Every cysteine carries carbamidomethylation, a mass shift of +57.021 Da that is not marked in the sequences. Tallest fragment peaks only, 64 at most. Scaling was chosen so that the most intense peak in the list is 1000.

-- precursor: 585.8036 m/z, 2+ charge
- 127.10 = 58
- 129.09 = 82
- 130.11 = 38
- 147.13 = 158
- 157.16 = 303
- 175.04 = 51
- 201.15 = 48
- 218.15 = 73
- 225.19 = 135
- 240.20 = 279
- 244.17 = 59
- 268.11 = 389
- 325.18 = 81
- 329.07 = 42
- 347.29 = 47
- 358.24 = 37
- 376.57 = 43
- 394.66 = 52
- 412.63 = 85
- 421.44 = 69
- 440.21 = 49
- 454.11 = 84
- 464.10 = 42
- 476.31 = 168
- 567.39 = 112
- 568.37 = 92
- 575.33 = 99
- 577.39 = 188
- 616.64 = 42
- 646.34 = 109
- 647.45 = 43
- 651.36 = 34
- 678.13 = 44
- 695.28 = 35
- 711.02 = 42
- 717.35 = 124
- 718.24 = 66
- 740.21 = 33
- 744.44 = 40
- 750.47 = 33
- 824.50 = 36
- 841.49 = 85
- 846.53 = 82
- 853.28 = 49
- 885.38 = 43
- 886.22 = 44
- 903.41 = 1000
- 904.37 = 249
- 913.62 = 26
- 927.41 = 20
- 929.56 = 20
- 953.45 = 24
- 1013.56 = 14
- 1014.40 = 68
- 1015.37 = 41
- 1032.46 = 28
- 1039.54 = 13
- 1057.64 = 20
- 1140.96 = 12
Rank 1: [Delta:H(2)C(2)]-IQGEAAVEEAK
Probability: 75%
Precursor neutral mass: 1169.593 Da
Fragment matches: 147.13 [y1] | 218.15 [y2] | 347.29 [y3] | 476.31 [y4] | 575.33 [y5] | 646.34 [y6] | 717.35 [y7] | 846.53 [y8] | 903.41 [y9] | 268.11 [b2] | 325.18 [b3] | 454.11 [b4] | 695.28 [b7] | 824.50 [b8] | 953.45 [b9] | 129.09 [y1-18] | 201.15 [y2-17] | 885.38 [y9-18] | 1013.56 [y10-18] | 1014.40 [y10-17] | 240.20 [a2] | 647.45 [y6+i] | 718.24 [y7+i] | 904.37 [y9+i] | 1015.37 [y10-17+i]

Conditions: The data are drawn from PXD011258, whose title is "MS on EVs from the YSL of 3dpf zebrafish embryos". Origin (species): Danio rerio. The study characterises extracellular vesicles (exosomes) in zebrafish using CD63-pHluorin as a marker. EVs from cultured zebrafish fibroblasts were profiled first. Then EVs from dissociated 3 dpf embryos expressing CD63-pHluorin in the yolk syncytial layer were enriched by GFP-trap and compared with a background pull-down from non-expressing control embryos. Experimental condition: material: extracellular vesicles. Protease: trypsin. Acquired on LTQ Orbitrap with HCD. The fragment scans are low resolution (about ±0.5 m/z).